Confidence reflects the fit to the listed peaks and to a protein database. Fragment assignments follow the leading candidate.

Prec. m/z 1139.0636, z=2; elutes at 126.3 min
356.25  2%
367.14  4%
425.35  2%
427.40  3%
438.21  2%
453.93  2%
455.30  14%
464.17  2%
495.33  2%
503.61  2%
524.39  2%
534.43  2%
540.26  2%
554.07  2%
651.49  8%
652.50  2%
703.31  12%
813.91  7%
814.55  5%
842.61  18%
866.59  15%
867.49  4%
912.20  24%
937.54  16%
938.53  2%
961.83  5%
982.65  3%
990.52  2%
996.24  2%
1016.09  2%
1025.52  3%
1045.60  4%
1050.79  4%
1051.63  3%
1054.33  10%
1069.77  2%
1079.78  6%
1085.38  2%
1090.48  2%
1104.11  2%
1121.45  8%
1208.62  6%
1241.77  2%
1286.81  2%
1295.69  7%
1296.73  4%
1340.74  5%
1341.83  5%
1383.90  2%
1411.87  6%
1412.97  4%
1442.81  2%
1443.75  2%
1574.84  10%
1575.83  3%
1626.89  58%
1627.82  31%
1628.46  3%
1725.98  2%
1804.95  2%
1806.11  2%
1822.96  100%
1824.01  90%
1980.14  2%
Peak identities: 356.25 (b4), 425.35 (y3), 427.40 (a5), 438.21 (b5-17), 455.30 (b5), 524.39 (a6), 534.43 (b6-18), 540.26 (y4), 651.49 (b7), 652.50 (b7 M+1), 703.31 (y5), 813.91 (y14^2+), 866.59 (y6), 867.49 (y6 M+1), 912.20 (y16^2+), 937.54 (y7), 938.53 (y7 M+1), 961.83 (y17^2+), 982.65 (b10), 1050.79 (y8), 1054.33 (y19^2+), 1069.77 (b11), 1121.45 (y9), 1208.62 (y10), 1295.69 (y11), 1296.73 (y11 M+1), 1340.74 (b14), 1341.83 (b14 M+1), 1411.87 (b15), 1412.97 (b15 M+1), 1442.81 (y12), 1443.75 (y12 M+1), 1574.84 (b16), 1575.83 (b16 M+1), 1626.89 (y14), 1627.82 (y14 M+1), 1725.98 (y15), 1804.95 (y16-18), 1806.11 (y16-18 M+1), 1822.96 (y16), 1824.01 (y16 M+1)
Interpretation: VAQGVPVPSFSSALAYYDSYR
Confidence in the match: near certain
Theoretical neutral mass: 2276.1113 Da
Share of listed intensity explained: 87%
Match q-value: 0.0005
Source protein: 6-phosphogluconate dehydrogenase, NADP(+)-dependent, decarboxylating (gndA, P80859)
Position in protein: 413-433
Organism: Bacillus subtilis
Precursor neutral mass: 2276.113 Da

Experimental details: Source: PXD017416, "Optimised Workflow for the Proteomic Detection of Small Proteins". Source species: Bacillus subtilis subsp. subtilis str. 168. The sample: strain: 168 trp+; material: cells; extract: trypsin digest; method: LTQ Orbitrap Elite, CID. enzyme=trypsin. The method of fragmentation was CID. The fragment scans are low resolution (about ±0.5 m/z).